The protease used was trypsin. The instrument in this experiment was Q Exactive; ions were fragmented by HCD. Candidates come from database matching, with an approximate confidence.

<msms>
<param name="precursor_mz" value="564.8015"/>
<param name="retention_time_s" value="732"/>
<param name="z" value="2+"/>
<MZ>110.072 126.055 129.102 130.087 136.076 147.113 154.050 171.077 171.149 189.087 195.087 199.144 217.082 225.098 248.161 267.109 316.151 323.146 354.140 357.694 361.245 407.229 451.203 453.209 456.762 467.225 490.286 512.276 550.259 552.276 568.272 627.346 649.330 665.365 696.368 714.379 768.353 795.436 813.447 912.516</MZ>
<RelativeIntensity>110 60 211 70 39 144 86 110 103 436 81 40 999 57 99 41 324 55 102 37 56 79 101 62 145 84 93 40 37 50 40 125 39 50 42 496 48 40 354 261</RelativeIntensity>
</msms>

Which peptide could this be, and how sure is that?
SEVVSHELTK
Certainty: 99%
Not ruled out: none close

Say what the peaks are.
217.082 (b2+) | 714.379 (y6+) | 189.087 (a2+) | 813.447 (y7+) | 316.151 (b3+) | 912.516 (y8+) | 129.102 (y1-H2O+) | 456.762 (y8++) | 147.113 (y1+) | 627.346 (y5+) | 110.072 (imm H) | 171.149 (int. VV-CO) | 354.140 (int. SHE) | 248.161 (y2+) | 490.286 (y4+) | 467.225 (int. SHEL) | 407.229 (y7++) | 130.087 (y1-NH3+) | 453.209 (int. VSHE) | 225.098 (int. SH) | 361.245 (y3+) | 768.353 (b7+) | 696.368 (y6-H2O+) | 267.109 (int. HE) | 795.436 (y7-H2O+) | 512.276 (y9-H2O++) | 199.144 (int. VV) | 357.694 (y6++)

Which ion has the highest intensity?
What appears at m/z 217.082 is b2+, namely the first 2 residues (SE), charge 1+.

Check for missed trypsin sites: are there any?
No, none.

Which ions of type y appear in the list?
y1, y2, y3, y4, y5, y6, y7 and y8.